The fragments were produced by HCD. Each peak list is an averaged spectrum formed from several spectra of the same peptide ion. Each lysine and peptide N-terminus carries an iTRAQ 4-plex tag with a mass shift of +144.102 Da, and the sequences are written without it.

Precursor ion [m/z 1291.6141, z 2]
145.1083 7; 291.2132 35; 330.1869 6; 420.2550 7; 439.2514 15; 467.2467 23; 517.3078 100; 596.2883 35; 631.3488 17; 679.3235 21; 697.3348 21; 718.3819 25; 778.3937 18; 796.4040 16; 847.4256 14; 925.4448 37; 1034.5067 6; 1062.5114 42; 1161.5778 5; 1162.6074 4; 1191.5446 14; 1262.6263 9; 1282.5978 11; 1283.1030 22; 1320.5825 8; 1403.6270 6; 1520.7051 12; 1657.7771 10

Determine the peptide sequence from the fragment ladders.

The 2+ precursor at m/z 1291.6141 corresponds to a neutral mass of 2581.214 Da.

y series from the C-terminal end, starting value H2O + H+ (19.018):
y1 291.2132: +272.1954 = K(+144.10)
y2 420.2550: +129.0418 = E
y3 517.3078: +97.0528 = P
y4 631.3488: +114.0410 = N
y5 718.3819: +87.0331 = S
y6 847.4256: +129.0437 = E
y 1161.5778: +314.1522 = a gap that could be Q + W
y 1262.6263: +101.0485 = T
y 1657.7771: +395.1508 = a gap that this step does not resolve
Gap from the last y ion to MH+: 924.44 = a gap that this step does not resolve

In the b series, reading runs from the N-terminus and begins at a proton (1.007):
b2 330.1869: +329.1796 = a gap that could be A + N, or G + Q, after taking off the terminal +144.10
b3 467.2467: +137.0598 = H
b4 596.2883: +129.0416 = E
b5 697.3348: +101.0465 = T
b6 796.4040: +99.0692 = V
b7 925.4448: +129.0408 = E
b8 1062.5114: +137.0666 = H
b9 1191.5446: +129.0332 = E
b10 1320.5825: +129.0379 = E
b12 1520.7051: +200.1226 = a gap that could be L/I + S, or T + V

The complement of y 1161.5778 lies 99.05 from b 1520.7051: V
The complement of y 847.4256 lies 215.10 from b 1520.7051: a gap that could be N + T, or Q + S

So far the sequence reads (329.1796 Da)HETVEHEETV(215.10 Da)ESNPEK, with masses in place of the unread parts.

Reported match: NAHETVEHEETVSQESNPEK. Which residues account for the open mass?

[+144.1021]-NA accounts for the 329.1796 gap (calc. 329.182).
SQ accounts for the 215.10 gap (calc. 215.091).
Total: 2581.214 Da calculated, 2581.214 Da from the precursor.

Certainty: 0.99
Matched peaks: 145.1083 [whole tag], 291.2132 [y1], 330.1869 [b2], 420.2550 [y2], 439.2514 [a3], 467.2467 [b3], 517.3078 [y3], 596.2883 [b4], 631.3488 [y4], 679.3235 [b5-H2O], 697.3348 [b5], 718.3819 [y5], 778.3937 [b6-H2O], 796.4040 [b6], 847.4256 [y6], 925.4448 [b7], 1034.5067 [a8], 1062.5114 [b8], 1161.5778 [y9], 1191.5446 [b9], 1262.6263 [y10], 1282.5978 [precursor-H2O++], 1283.1030 [precursor-NH3++], 1320.5825 [b10], 1403.6270 [b11-H2O], 1520.7051 [b12], 1657.7771 [y13]